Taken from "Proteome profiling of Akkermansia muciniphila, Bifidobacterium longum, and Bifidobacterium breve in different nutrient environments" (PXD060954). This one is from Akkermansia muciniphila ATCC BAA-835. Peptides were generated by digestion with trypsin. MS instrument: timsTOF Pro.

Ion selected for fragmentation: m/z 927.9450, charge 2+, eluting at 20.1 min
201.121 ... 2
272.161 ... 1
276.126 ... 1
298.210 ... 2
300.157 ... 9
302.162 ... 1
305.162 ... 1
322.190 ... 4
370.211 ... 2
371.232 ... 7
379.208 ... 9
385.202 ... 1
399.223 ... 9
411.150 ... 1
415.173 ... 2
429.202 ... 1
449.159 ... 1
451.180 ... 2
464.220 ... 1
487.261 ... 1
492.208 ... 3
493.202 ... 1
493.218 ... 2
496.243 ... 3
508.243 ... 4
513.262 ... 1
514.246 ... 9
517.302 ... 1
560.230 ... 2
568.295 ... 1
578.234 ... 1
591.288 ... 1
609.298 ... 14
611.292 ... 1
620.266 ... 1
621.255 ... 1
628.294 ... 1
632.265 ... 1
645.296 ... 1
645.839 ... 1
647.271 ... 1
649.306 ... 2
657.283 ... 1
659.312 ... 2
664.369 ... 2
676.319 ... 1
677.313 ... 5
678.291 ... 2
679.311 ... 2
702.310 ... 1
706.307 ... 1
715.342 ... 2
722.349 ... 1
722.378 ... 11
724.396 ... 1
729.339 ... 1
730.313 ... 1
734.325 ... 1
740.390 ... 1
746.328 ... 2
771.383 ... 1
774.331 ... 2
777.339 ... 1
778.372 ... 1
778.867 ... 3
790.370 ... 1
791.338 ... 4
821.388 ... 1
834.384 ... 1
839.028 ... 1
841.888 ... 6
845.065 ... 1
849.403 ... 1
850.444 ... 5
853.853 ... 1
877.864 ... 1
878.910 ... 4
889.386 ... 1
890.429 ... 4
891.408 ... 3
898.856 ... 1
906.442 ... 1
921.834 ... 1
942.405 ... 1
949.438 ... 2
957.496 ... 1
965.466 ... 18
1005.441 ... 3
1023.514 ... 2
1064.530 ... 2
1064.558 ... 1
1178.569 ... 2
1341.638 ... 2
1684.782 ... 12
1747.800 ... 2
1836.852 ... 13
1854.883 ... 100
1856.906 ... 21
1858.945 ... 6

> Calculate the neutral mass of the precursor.
1853.875 Da, found by subtracting 1.00728 from the m/z and multiplying the difference by 2.

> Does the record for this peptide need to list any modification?
None.

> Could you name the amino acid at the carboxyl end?
R (arginine).

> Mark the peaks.
322.19 (y2) | 379.21 (y3) | 508.24 (y4) | 609.30 (y5) | 722.38 (y6) | 850.44 (y7) | 965.47 (y8) | 1064.53 (y9) | 1178.57 (y10) | 1341.64 (y11) | 778.37 (y13 2+) | 1684.78 (y14) | 300.16 (b3) | 399.22 (b4) | 514.25 (b5) | 677.31 (b6) | 890.43 (b8) | 1005.44 (b9) | 305.16 (y2-NH3) | 591.29 (y5-H2O) | 834.38 (y14-NH3 2+) | 496.24 (b5-H2O) | 659.31 (b6-H2O) | 774.33 (b7-NH3) | 272.16 (a3) | 1854.88 (prec) | 492.21 (internal-VDYN)

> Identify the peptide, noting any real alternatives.
VAEVDYNVDQLTEGFR (0.99)

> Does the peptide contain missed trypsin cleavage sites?
No missed sites.

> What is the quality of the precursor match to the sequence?
Calculation gives m/z 927.9471, hence an error of -2.2 ppm.